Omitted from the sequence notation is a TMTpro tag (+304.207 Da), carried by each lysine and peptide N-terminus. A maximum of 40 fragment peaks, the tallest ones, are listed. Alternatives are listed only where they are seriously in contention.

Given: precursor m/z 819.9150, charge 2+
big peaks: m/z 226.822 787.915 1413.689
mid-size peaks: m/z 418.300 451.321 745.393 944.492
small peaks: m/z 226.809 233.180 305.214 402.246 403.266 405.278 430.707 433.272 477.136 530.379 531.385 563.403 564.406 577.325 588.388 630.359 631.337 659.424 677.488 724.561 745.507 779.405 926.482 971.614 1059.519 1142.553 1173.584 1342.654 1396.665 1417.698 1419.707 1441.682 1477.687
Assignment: QM(ox)DQWVELNR - probable
PTMs: oxidation on M2 | Chemical formula: C64[13C]7H112N18[15N]2O22S | Precursor mass error: -0.1 ppm | Share of listed intensity explained: 41% | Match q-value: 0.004 | From protein: Uncharacterized protein (Bd2058, Q6MLF3) | Protein's organism: Bdellovibrio bacteriovorus | Residues whose order the peaks leave open: Q4-W5, V6-E7, L8-R10
Assignments: 305.214 [intact tag]; 402.246 [y3]; 405.278 [a1]; 433.272 [b1]; 630.359 [y5]; 631.337 [b3-CH4SO]; 787.915 [p-CH4SO++]; 926.482 [y7-H2O]; 944.492 [y7]; 1059.519 [y8]; 1142.553 [y9-CH4SO]; 1173.584 [b7-CH4SO]

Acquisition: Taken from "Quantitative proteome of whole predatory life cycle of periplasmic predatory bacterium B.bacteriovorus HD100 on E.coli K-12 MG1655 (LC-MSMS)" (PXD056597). Sample species: Bdellovibrio bacteriovorus HD100. Recorded for this sample: strain: HD100 and K-12 MG1655; material: cell pellet; genotype: wild type; medium: Ca/HEPES buffer. The peptides come from proteins digested with trypsin. Spectrometer: Orbitrap Fusion Lumos.